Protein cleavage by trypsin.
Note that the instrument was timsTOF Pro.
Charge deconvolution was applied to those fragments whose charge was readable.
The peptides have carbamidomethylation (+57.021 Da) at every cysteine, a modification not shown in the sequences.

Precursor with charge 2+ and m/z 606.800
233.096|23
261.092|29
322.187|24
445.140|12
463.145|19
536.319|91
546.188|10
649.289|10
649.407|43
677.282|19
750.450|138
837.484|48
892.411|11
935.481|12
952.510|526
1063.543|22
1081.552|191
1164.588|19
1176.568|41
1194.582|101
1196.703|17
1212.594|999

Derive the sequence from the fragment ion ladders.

The precursor's neutral mass is 1211.585 Da, given m/z 606.800 and charge 2+.

y series from the C-terminal end, starting value H2O + H+ (19.018):
y2 322.187: +303.169 = possibly F + R (order not shown)
y 536.319: +214.132 = possibly L/I + T (order not shown)
y 649.407: +113.088 = L/I
y 750.450: +101.043 = T
y 837.484: +87.034 = S
y 952.510: +115.026 = D
y 1081.552: +129.042 = E
Spacing between the final y ion and MH+: 131.04 = M

The b ions, taken from the N-terminus, build up from a proton (1.007):
b2 261.092: +260.085 = possibly E + M (order not shown)
b4 463.145: +202.053 = possibly D + S (order not shown)
b6 677.282: +214.137 = possibly L/I + T (order not shown)
(MH+ - H2O) less the final b ion: 517.30 = unidentified residues

That gives MEDSTL[214.132][303.169]; these steps do not settle the rest. L stands for leucine or isoleucine, which have the same mass.

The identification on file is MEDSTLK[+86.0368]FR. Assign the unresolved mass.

214.132 = K[+86.0368] (calculated 214.132)
303.169 = FR (calculated 303.170)
The whole peptide comes to 1211.586 Da, against 1211.585 measured.

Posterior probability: 90%
Assigned peaks: 233.096 = a2, 261.092 = b2, 322.187 = y2, 445.140 = b4-H2O, 463.145 = b4, 536.319 = y3, 546.188 = b5-H2O, 649.289 = a6, 649.407 = y4, 677.282 = b6, 750.450 = y5, 837.484 = y6, 935.481 = y7-NH3, 952.510 = y7, 1063.543 = y8-H2O, 1081.552 = y8, 1212.594 = precursor